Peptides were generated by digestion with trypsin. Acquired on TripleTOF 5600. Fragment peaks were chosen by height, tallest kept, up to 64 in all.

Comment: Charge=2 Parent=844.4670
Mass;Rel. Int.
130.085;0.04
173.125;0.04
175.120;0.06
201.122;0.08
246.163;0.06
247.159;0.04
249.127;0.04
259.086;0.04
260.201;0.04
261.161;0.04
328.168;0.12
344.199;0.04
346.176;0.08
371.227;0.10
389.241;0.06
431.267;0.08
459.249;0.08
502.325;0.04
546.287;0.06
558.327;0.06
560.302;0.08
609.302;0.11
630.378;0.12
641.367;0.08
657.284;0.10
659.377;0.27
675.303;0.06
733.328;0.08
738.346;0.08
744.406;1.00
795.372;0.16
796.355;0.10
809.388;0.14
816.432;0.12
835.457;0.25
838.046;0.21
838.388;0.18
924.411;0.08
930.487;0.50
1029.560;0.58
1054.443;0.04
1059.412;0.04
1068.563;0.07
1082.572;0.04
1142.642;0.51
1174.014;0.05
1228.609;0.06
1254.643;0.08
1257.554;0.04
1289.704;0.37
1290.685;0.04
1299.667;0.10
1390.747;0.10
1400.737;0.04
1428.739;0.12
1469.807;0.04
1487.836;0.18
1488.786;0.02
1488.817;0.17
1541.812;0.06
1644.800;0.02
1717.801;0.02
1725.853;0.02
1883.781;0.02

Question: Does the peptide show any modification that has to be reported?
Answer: Nope.

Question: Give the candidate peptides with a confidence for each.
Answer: VTPTFLVNADQLEIK, probability 0.99

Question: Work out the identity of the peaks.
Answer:
130.085  y1-17
173.125  a2
201.122  b2
260.201  y2
261.161  FL internal
328.168  PTF-18 internal
346.176  PTF internal
371.227  y3-18
389.241  y3
502.325  y4
546.287  b5
558.327  PTFLV internal
630.378  y5
641.367  b6-18
659.377  b6
744.406  y13^2+
816.432  y7
835.457  parent-18^2+
930.487  y8
1029.560  y9
1142.642  y10
1289.704  y11
1390.747  y12
1400.737  a13
1428.739  b13
1469.807  y13-18
1487.836  y13
1541.812  b14